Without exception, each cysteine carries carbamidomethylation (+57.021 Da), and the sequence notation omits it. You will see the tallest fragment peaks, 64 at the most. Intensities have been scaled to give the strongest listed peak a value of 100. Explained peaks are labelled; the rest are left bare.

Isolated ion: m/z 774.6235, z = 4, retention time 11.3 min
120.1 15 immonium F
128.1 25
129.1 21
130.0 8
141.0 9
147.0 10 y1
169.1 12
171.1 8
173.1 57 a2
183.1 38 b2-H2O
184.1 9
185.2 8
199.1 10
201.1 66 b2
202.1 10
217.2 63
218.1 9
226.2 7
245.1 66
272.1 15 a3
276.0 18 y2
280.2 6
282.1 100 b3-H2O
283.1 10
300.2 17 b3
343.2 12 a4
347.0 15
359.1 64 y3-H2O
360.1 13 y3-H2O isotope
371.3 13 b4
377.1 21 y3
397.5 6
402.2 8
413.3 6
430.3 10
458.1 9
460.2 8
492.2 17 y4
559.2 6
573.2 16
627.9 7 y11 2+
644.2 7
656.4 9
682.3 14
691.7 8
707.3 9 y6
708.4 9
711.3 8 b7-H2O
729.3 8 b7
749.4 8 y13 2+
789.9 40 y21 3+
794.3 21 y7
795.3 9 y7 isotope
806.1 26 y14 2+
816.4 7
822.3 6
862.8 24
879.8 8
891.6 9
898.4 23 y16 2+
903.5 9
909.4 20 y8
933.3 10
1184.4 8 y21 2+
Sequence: VTVAPFNPTVCDALLDKDETDSSKDTEK (high)
Mods: only the fixed ones; Formula: C131H211N33O51S; Theoretical neutral mass: 3094.4652 Da; Mass error: -0.1 ppm; Neutral mass: 3094.465 Da

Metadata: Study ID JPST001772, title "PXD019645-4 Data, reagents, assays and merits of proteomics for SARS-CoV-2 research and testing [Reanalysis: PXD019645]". Protease: trypsin. MS used: Orbitrap Fusion Lumos. The fragment scans are low resolution (about ±0.5 m/z).